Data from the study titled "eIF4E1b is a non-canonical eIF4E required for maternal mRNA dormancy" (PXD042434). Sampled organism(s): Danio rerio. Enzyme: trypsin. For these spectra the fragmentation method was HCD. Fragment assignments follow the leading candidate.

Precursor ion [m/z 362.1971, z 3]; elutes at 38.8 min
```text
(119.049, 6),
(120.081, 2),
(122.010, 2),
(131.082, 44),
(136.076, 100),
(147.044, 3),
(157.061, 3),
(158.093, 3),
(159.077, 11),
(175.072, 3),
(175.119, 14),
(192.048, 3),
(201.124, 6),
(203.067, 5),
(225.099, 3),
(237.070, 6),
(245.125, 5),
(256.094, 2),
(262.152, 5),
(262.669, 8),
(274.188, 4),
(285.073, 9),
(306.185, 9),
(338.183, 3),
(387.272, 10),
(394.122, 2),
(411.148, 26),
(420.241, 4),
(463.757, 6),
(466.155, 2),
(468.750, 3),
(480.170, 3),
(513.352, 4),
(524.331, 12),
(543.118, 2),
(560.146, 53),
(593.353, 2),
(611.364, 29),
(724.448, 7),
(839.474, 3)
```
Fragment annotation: 131.08 a2, 158.09 y1-17, 159.08 b2, 175.12 y1, 262.67 y4^2, 274.19 y2, 306.19 y5^2, 338.18 int ISH, 387.27 y3, 420.24 y7^2, 463.76 y8^2, 524.33 y4, 593.35 y5-18, 611.36 y5, 724.45 y6, 839.47 y7
Best candidate: SASDISHLVR
Conf.: very strong, 99%
Mass error: +2.0 ppm; Intensity explained: 40%; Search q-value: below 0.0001; Protein: Nuclear autoantigenic sperm protein (nasp, F1QNE0); Organism: Danio rerio